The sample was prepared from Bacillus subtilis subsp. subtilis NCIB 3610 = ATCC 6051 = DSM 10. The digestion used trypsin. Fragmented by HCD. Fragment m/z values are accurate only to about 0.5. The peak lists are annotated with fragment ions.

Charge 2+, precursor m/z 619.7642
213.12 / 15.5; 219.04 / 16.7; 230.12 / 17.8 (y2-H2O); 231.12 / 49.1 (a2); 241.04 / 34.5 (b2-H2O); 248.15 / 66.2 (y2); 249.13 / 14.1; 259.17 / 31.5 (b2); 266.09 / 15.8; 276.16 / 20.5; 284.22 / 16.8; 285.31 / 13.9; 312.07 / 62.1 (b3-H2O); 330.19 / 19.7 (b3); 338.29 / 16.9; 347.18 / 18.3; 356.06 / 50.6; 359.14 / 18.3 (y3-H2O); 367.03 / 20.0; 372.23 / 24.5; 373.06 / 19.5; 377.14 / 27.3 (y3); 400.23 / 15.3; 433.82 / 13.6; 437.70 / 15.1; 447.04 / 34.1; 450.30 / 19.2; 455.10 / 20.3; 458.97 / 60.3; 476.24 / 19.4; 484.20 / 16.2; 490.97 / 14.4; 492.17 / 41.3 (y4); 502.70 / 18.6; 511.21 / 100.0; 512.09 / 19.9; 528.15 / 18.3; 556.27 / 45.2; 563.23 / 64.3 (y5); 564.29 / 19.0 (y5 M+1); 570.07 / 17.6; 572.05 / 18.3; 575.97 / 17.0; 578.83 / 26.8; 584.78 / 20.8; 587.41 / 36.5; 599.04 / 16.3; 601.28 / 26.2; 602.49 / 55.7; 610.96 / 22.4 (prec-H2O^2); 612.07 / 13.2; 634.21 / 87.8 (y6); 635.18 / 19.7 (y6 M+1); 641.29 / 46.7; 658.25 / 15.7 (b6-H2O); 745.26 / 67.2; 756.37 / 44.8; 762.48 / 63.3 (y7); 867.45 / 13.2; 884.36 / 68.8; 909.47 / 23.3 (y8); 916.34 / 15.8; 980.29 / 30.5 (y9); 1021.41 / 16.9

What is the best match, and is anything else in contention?
EEAM(+15.99)QAADETK (very strong)

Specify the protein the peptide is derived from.
Uncharacterized protein YtxH (ytxH, P40780), residues 115 to 125.